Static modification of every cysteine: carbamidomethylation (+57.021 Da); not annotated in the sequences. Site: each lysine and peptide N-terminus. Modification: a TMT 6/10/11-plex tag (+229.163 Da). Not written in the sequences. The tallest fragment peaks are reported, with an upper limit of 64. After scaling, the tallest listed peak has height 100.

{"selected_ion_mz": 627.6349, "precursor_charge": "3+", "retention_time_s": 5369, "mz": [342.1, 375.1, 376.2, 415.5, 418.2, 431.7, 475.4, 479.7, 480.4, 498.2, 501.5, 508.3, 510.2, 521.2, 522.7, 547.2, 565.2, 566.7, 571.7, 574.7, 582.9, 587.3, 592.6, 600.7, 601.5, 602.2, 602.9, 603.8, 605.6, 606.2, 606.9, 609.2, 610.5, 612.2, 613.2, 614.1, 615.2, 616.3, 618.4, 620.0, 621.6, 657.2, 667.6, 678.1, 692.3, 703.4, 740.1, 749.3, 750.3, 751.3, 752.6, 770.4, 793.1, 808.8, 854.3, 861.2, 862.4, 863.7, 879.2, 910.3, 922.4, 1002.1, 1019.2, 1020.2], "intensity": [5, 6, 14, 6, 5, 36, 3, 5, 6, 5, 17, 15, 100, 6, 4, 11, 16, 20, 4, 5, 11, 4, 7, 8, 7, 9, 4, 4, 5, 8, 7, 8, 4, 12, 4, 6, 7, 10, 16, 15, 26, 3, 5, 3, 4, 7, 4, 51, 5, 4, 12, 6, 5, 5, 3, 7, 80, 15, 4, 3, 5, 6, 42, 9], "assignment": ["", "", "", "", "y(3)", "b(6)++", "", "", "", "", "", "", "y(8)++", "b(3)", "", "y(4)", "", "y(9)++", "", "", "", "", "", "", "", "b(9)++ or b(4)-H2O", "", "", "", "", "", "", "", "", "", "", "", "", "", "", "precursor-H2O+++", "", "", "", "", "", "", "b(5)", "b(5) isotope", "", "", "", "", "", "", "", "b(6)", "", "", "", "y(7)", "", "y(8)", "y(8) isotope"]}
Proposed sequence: GYAVELPEDMEENR
Assignment confidence: secure, 99%
Modifications: only the fixed ones
Elemental formula: C77[13C]4H126N19[15N]O29S
Share of listed intensity explained: 53%
Bond coverage: 6 of 13
Organism: Mus musculus
Observed mass: 1879.883 Da
Order not fixed by the main ion series: G1-A3, V4-E5, E8-M10, E12-R14

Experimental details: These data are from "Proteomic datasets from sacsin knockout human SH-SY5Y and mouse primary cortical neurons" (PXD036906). Material from Mus musculus was analysed. The study asks how loss of sacsin, the protein mutated in the inherited cerebellar ataxia ARSACS, causes cellular deficits. Sacsin knockout and wild type human SH-SY5Y cells and mouse primary cortical neurons were profiled by proteome, phosphoproteome, kinome and surfaceome analyses. The single run here is a TMT-multiplexed primary neuron proteome search result that combines both genotypes. Proteins were digested with trypsin. Fragmentation = CID. The fragment scans are low resolution (about ±0.5 m/z).